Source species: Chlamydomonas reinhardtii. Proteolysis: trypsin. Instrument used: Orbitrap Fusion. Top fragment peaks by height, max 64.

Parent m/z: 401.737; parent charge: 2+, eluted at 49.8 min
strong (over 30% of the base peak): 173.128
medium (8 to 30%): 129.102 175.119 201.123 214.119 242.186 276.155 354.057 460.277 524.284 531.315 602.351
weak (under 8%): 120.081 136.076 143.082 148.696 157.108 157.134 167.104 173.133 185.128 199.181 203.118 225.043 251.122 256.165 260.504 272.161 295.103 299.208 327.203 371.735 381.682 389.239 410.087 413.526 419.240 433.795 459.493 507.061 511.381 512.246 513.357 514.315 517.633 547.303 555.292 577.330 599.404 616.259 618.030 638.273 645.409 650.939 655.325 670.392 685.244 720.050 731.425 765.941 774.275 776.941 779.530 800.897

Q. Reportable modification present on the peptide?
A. No, none to report.

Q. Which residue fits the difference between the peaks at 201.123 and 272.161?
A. The gap is 71.038, which matches alanine (A), residue mass 71.037.

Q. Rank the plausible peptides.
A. SLAAALKE - 0.99

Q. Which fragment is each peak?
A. 143.082 int(AA), 157.134 int(LA-CO), 173.128 a2, 185.128 int(LA), 201.123 b2, 214.119 int(AAA), 242.186 int(LK), 256.165 int(LAA), 272.161 b3, 276.155 y2, 327.203 int(LAAA), 389.239 y3, 460.277 y4, 531.315 y5, 602.351 y6

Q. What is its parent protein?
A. Chalcone-flavonone isomerase family protein (CHLRE_01g007600v5, A0A2K3E5A4), residues 253 to 260.